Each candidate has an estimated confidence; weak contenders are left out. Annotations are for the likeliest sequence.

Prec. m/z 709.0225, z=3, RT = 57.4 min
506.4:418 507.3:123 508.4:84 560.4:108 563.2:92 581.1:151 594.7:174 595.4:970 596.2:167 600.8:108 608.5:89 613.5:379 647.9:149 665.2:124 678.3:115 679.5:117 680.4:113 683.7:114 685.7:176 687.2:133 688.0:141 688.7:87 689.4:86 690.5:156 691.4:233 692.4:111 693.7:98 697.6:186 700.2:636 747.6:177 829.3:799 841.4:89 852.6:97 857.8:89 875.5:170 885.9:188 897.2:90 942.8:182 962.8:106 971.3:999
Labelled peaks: 747.6: y13^2 | 829.3: y14^2 +Y | 942.8: y16^2 +NL | 971.3: y17^2 +G | 594.7: b11^2 | 687.2: b13^2 +AN | 897.2: b17^2
Plausible peptides:
1. ALGNLYQQIADANGHPEWK [high]
Modified residues: none
Molecular formula: C95H141N27O29
Precursor error: +3.2 ppm
Bonds covered: 7 of 18
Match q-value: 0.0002
Protein match: DUF1318 domain-containing protein (BAE27_09690, A0A1E7YLM0)
Position in protein: 169-187
Protein's organism: Acidithiobacillus caldus
Order taken from the database: A1-L2, N4-L5, Q7-D11, A12-N13, G14-E17, W18-K19

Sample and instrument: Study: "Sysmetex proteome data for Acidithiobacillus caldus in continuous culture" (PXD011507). The sample originates from Acidithiobacillus caldus. The protein sample was treated with trypsin for digestion. Setup: LTQ Orbitrap Elite, CID. MS2 resolution: low (0.5 m/z tolerance).